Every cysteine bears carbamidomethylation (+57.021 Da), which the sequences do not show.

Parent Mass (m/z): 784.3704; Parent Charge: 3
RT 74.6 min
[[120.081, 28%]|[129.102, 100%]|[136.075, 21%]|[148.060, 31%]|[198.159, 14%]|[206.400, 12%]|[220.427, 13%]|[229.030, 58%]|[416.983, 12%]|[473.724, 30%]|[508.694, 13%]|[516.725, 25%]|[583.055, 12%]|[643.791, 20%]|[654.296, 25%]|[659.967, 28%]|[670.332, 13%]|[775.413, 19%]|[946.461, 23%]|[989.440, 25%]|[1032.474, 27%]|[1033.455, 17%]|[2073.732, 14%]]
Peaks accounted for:
148.060 y1
670.332 b6
473.724 b8^2
643.791 b11^2
989.440 b16^2
120.081 imm. F
136.075 imm. Y
Top hit: KVAM(ox)SHFEPNEYIHYDLLE
Estimated confidence: fairly high, 90%
Chemical formula: C107H155N25O33S; Calculated mass: 2350.0940 Da; Mass error: -2.0 ppm; Share of listed intensity explained: 29%; Species: Homo sapiens; Precursor neutral mass: 2350.089 Da

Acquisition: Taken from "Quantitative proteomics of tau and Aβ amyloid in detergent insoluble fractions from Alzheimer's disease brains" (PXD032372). The material is from Homo sapiens. The sample: material: frontal cortex; clinical group: Alzheimer's disease. For digestion, Lys-N was used. Acquisition details: instrument Orbitrap Eclipse, fragmentation HCD.